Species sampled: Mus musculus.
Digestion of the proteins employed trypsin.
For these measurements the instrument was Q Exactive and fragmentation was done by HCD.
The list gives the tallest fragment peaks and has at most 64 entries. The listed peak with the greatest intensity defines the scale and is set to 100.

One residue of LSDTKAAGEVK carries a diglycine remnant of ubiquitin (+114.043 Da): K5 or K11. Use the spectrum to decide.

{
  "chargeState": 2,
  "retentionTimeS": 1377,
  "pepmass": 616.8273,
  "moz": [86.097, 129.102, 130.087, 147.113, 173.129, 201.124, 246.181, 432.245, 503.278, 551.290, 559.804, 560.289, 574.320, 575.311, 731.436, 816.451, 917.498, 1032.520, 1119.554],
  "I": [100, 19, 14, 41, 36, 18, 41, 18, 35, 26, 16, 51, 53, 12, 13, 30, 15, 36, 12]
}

The position is K5, as in LSDTK(+114.04)AAGEVK. y1 at 147.113, y2 at 246.181 and y6 at 574.320 will fit K5 but will not fit K11.

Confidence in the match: 99%
Peak identities: y1 = 147.113 | y2 = 246.181 | y4 = 432.245 | y5 = 503.278 | y6 = 574.320 | y7 = 816.451 | y8 = 917.498 | y9 = 1032.520 | y10 = 1119.554 | y10(2+) = 560.289 | b2 = 201.124 | y1-H2O = 129.102 | y1-NH3 = 130.087 | y10-H2O(2+) = 551.290 | a2 = 173.129 | imm. L/I = 86.097